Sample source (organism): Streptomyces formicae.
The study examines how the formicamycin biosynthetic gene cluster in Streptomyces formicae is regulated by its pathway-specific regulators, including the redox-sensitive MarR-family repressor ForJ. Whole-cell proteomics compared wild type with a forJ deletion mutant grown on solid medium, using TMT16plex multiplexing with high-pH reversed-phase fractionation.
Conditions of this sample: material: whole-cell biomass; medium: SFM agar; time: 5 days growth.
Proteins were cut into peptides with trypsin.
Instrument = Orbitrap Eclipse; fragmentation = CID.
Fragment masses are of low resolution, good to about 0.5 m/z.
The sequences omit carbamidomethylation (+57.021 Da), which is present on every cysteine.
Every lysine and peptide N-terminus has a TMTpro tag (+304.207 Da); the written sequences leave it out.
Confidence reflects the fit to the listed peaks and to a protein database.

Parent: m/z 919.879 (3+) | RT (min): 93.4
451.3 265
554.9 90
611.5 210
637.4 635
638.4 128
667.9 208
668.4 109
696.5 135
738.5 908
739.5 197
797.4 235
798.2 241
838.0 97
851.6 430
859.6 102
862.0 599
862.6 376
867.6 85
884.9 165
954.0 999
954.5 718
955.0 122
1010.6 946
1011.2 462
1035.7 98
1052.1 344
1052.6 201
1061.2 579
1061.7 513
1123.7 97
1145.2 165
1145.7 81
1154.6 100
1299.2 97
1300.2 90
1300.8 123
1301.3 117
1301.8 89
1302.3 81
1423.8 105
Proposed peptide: KEEILLGSDELAITWK
Assignment confidence: firm, 99%
Molecular formula: C108[13C]21H212N22[15N]6O36
Theoretical neutral mass: 2756.6146 Da
Cleavages seen: 10 of 15
From protein: Transcription termination factor Rho (rho, A0A291QGB5)
Observed mass: 2756.615 Da
Order not shown by the fragments: K1-I4, S8-D9, L11-A12
Peak labels:
451.3 265 y1
554.9 90 b4^2+
611.5 210 b5^2+
637.4 635 y2
638.4 128 y2 13C
667.9 208 b6^2+
668.4 109 ?
696.5 135 b7^2+
738.5 908 y3
739.5 197 y3 13C
797.4 235 b9^2+
798.2 241 ?
838.0 97 ?
851.6 430 y4
859.6 102 ?
862.0 599 b10^2+
862.6 376 ?
867.6 85 ?
884.9 165 ?
954.0 999 b12^2+
954.5 718 ?
955.0 122 ?
1010.6 946 b13^2+
1011.2 462 ?
1035.7 98 y6
1052.1 344 b14-18^2+
1052.6 201 ?
1061.2 579 b14^2+
1061.7 513 ?
1123.7 97 ?
1145.2 165 b15-18^2+
1145.7 81 ?
1154.6 100 b15^2+
1299.2 97 ?
1300.2 90 ?
1300.8 123 ?
1301.3 117 ?
1301.8 89 ?
1302.3 81 ?
1423.8 105 y10